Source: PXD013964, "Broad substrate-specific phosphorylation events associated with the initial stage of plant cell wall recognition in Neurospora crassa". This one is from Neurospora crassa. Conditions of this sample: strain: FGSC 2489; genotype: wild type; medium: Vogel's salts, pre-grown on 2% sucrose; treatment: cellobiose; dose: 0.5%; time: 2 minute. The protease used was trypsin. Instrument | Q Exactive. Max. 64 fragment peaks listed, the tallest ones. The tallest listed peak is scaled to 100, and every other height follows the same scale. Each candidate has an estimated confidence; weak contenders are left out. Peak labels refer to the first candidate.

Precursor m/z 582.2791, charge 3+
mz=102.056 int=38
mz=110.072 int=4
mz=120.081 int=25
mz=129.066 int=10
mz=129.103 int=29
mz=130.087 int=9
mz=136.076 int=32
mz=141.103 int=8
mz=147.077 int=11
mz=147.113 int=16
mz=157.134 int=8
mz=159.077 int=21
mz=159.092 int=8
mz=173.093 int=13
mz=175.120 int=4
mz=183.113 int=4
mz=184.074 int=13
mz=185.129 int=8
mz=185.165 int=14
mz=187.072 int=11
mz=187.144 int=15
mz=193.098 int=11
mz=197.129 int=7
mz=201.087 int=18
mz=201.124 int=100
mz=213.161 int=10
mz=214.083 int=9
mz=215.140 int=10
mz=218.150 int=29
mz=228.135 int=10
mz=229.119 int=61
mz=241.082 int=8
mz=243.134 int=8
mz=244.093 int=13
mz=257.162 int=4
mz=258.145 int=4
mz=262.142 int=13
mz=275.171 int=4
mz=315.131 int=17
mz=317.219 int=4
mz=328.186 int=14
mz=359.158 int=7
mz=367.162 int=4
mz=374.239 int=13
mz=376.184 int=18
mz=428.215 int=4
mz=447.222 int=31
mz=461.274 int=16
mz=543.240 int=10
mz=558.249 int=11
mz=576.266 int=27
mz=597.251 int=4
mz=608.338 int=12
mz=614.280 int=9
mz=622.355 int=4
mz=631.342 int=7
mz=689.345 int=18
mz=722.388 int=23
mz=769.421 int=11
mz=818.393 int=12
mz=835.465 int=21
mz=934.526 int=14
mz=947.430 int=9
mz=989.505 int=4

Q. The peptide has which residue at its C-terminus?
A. Lysine (K).

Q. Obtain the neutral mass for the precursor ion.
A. 1743.815 Da, which is the difference m/z − 1.00728 multiplied by 3.

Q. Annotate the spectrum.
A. y1 at 147.11; y2 at 262.14; y3 at 376.18; y4 at 447.22; y5 at 576.27; y6 at 689.35; y7 at 818.39; y8 at 947.43; b2 at 187.07; b5 at 543.24; b6 at 614.28; y1-H2O at 129.10; y1-NH3 at 130.09; y3-NH3 at 359.16; y5-H2O at 558.25; b6-NH3 at 597.25; a2 at 159.08; internal-NEA at 315.13; internal-ALNE at 428.22; immonium E at 102.06

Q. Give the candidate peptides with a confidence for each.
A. DALNEALAEELEANDK
Probability: 99%

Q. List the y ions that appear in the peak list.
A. y1, y2, y3, y4, y5, y6, y7 and y8.

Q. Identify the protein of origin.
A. Pyruvate dehydrogenase E1 component subunit beta (ace-3, Q1K937), residues 56 to 71.